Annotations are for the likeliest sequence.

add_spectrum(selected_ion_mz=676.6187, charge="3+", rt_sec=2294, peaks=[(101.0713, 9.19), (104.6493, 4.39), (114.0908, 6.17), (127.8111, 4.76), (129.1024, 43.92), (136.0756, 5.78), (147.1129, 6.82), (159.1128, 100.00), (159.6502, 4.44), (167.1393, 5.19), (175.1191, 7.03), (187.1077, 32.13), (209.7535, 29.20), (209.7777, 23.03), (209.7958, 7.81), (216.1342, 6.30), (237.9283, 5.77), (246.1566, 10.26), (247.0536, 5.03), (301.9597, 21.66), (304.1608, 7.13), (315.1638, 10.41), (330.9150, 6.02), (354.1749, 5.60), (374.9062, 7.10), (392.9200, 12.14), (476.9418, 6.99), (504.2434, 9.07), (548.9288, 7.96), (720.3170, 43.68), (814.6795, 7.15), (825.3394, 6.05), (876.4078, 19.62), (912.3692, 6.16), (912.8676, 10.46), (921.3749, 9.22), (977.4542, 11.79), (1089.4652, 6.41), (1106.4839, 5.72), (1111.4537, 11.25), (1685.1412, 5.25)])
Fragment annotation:
ion	m/z
y1	175.12
y2	246.16
y4	504.24
y6	720.32
y8	876.41
y9	977.45
y15²⁺	921.37
b2	187.11
b3	315.16
y10-NH3	1089.47
y15-H2O²⁺	912.37
y15-NH3²⁺	912.87
a2	159.11
Q immonium	101.07
Y immonium	136.08
Best candidate: SVQC[+57.0215]YM[+15.9949]HETGVSEEEAR
P(correct): 99%
Other contenders: none close
PTMs: carbamidomethylation on C4 and oxidation on M6 | Backbone bonds with an ion: 8 of 16 | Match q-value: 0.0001 | Precursor neutral mass: 2026.834 Da | Stretches of unproven order: S1-V2, C4-E8, G10-V11, S12-E13

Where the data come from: Sample species: Arabidopsis thaliana. Sample conditions: strain: Columbia-0; genotype: wild type. The digest was prepared with trypsin. Mass spectrometer: Q Exactive HF. Fragmentation method: HCD.